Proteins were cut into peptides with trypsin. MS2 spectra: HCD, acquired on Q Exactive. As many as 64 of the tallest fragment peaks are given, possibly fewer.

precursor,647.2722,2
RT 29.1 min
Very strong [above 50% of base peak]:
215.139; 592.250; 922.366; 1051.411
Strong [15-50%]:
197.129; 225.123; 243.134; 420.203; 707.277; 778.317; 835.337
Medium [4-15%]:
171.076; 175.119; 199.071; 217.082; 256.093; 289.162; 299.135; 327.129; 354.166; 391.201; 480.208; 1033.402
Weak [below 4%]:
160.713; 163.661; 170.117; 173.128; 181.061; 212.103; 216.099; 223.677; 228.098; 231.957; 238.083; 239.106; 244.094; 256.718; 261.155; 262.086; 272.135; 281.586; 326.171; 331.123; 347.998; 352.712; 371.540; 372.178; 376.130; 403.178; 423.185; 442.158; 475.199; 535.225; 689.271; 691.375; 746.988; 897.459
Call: EIESGADGDMNR
Conf.: 99%
Competing matches: n/a
Formula: C49H80N16O23S
Calculated mass: 1292.5303 Da
Precursor error: -0.3 ppm
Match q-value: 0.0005
Neutral mass: 1292.530 Da
Residues the ladder does not order: E1-I2
Assigned peaks: a2 215.14; y9 922.37; y5 592.25; y10 1051.41; y8 835.34; y6 707.28; y3 420.20; b2 243.13; b2-H2O 225.12; y7 778.32; internal ES-H2O 199.07; b3-H2O 354.17; y10-H2O 1033.40; y1 175.12; y2 289.16; internal ES 217.08; internal GAD 244.09; y4 535.23; y3-NH3 403.18; internal SGAD 331.12; y2-NH3 272.14; internal SGA 216.10; b3 372.18; y6-H2O 689.27